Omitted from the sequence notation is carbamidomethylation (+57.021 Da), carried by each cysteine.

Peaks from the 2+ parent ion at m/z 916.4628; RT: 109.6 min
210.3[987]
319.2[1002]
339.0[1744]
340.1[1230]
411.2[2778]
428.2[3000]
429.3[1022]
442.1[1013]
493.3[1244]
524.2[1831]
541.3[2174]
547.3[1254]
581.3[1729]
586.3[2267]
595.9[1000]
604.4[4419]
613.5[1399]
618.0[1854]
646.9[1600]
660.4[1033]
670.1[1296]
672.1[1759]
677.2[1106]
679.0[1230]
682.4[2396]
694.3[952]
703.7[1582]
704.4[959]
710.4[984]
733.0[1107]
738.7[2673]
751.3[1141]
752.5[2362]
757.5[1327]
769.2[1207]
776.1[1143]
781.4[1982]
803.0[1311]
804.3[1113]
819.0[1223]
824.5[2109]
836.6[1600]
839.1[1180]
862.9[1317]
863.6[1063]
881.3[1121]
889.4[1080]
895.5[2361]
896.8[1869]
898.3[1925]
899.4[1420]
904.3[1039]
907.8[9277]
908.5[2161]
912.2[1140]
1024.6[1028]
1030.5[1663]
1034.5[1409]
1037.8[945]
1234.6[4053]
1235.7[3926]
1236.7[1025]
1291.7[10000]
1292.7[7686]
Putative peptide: QVEALGPLENSFLDGSR (confidence 0.99)
Precursor error: -0.1 ppm; Backbone bonds with an ion: 11 of 16; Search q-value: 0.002; Source protein: Ankyrin repeat domain-containing protein 11 (ANKRD11, Q6UB99); Residues: 2091-2107; Cleavage: one end was not made by the enzyme; Residues the ladder does not order: Q1-V2, P7-L8, L13-D14, G15-R17
Peak assignments:
| m/z | ion |
|---|---|
| 319.2 | y3 |
| 411.2 | b4-NH3 |
| 428.2 | b4 |
| 429.3 | b4 isotope |
| 524.2 | b5-NH3 |
| 541.3 | b5 |
| 547.3 | y5 |
| 581.3 | b6-NH3 |
| 618.0 | y11 2+ |
| 694.3 | y6 |
| 738.7 | y14 2+ |
| 781.4 | y7 |
| 803.0 | y15 2+ |
| 895.5 | y8 |
| 907.8 | precursor-H2O 2+ |
| 1024.6 | y9 |
| 1034.5 | b10-NH3 |
| 1234.6 | y11 |
| 1235.7 | y11 isotope |
| 1291.7 | y12 |
| 1292.7 | y12 isotope |

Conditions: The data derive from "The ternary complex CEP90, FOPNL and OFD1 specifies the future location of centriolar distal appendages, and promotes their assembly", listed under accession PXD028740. The sample comes from Homo sapiens. Sample details: strain: HEK293 Flp-In T-REx; material: centrosome-nucleus complexes; extract: streptavidin pull-down (BioID). For digestion, trypsin was used. The instrument in this experiment was Orbitrap Fusion; ions were fragmented by CID. Low-resolution MS/MS; allow 0.5 m/z on fragment masses.